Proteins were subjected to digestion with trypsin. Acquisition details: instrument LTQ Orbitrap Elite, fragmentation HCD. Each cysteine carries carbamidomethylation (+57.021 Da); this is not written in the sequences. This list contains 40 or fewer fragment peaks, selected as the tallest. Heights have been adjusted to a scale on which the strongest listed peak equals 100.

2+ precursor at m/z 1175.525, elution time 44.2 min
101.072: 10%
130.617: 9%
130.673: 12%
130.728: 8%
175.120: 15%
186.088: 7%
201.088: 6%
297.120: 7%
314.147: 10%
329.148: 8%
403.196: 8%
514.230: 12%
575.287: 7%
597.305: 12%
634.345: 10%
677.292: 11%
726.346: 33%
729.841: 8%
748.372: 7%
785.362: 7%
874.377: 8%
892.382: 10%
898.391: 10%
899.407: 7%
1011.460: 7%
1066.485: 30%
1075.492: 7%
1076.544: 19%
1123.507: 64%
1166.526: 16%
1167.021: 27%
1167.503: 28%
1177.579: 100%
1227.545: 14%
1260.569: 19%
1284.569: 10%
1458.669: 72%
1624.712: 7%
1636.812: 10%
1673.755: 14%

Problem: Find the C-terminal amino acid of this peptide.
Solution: Residue: arginine (R).

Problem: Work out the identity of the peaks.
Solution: [(1458.67, "y14"), (1123.51, "y11"), (726.35, "y6"), (1066.49, "y10"), (1167.02, "p-NH3^2+"), (1260.57, "y12"), (1166.53, "p-H2O^2+"), (175.12, "y1"), (1227.55, "b11"), (1673.76, "y16"), (597.31, "y5"), (514.23, "b5"), (677.29, "b6"), (898.39, "y8"), (892.38, "b8"), (1284.57, "b12"), (314.15, "int. QGQ"), (101.07, "imm Q"), (729.84, "y14^2+"), (874.38, "b8-H2O"), (329.15, "b3"), (1624.71, "b16"), (1011.46, "y19^2+"), (186.09, "int. QG"), (785.36, "y15-NH3^2+"), (1075.49, "y20^2+"), (201.09, "b2")]

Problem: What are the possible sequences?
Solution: AEQGQYSQPTHGPAGDESSFTR 0.99

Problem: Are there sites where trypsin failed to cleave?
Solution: No.

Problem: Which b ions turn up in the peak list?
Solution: b2, b3, b5, b6, b8, b11, b12 and b16.